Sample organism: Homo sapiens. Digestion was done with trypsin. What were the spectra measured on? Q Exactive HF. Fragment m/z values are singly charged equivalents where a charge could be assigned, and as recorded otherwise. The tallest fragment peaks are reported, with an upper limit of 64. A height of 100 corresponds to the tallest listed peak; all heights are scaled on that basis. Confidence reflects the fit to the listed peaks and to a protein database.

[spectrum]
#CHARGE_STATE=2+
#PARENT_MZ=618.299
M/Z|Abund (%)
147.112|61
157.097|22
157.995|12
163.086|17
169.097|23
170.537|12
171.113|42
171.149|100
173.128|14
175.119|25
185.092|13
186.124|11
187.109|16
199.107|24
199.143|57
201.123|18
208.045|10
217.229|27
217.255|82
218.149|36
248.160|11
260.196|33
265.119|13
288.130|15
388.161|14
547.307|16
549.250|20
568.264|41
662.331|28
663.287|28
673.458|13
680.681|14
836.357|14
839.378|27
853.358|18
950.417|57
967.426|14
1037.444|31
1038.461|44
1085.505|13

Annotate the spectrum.
147.112 = y1 +K; 218.149 = y2 +A; 549.250 = y5 +SED; 663.287 = y6 +N; 853.358 = y7 +W[+3.9949]; 950.417 = y8 +P; 1037.444 = y9 +S; 199.143 = b2 +VV; 201.123 = y2-NH3; 171.149 = a2; 157.097 = int(SP-CO); 169.097 = int(VS-H2O); 185.092 = int(SP); 187.109 = int(VS)

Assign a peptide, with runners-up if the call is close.
VVSPW[+3.9949]NSEDAK [probable]

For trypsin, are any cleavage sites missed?
No missed cleavages.

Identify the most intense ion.
m/z 171.149 is assigned as a2, that is, the first 2 residues (VV), charge 1+, minus CO.